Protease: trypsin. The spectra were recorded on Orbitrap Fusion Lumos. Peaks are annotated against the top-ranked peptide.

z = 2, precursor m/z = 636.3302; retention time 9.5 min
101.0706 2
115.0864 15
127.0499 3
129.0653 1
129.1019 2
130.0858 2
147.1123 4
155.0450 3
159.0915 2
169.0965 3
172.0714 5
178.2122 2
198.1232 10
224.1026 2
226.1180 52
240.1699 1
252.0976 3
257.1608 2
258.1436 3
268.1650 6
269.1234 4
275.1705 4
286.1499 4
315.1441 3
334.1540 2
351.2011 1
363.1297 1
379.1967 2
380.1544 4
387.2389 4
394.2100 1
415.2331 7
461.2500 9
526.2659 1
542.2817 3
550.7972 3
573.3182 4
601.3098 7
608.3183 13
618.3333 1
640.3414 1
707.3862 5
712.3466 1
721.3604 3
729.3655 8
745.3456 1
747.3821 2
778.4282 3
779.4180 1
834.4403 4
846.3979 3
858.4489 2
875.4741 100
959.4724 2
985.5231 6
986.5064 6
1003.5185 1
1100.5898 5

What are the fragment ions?
y1 at 147.1123; y2 at 275.1705; y3 at 461.2500; y4 at 608.3183; y5 at 707.3862; y6 at 778.4282; y7 at 875.4741; y9 at 1100.5898; y9++ at 550.7972; b2 at 172.0714; b3 at 269.1234; y1-H2O at 129.1019; y1-NH3 at 130.0858; y2-H2O at 257.1608; y2-NH3 at 258.1436; y7-NH3 at 858.4489; y8-NH3 at 986.5064; y9-NH3++ at 542.2817; b2-NH3 at 155.0450; b3-NH3 at 252.0976; b4-NH3 at 380.1544; internal PA at 169.0965; internal PQ-CO at 198.1232; internal PQ at 226.1180; internal PAV at 268.1650; internal WQ at 315.1441; internal FW at 334.1540; internal PQPA at 394.2100; internal PAVF at 415.2331; internal PAVFW at 601.3098; internal PQPAVF at 640.3414; internal PAVFWQ at 729.3655; Q immonium at 101.0706; W immonium at 159.0915

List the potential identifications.
GNPQPAVFWQK, 0.99

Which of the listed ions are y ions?
y1, y2, y3, y4, y5, y6, y7 and y9.

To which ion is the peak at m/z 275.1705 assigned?
Identity of m/z 275.1705: y2 - the last 2 residues (QK), charge 1+.

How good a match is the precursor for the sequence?
The calculated m/z is 636.3302, so the error is 0.0 ppm.

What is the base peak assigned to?
The peak at m/z 875.4741 is the ion y7, which here means the last 7 residues (PAVFWQK), charge 1+.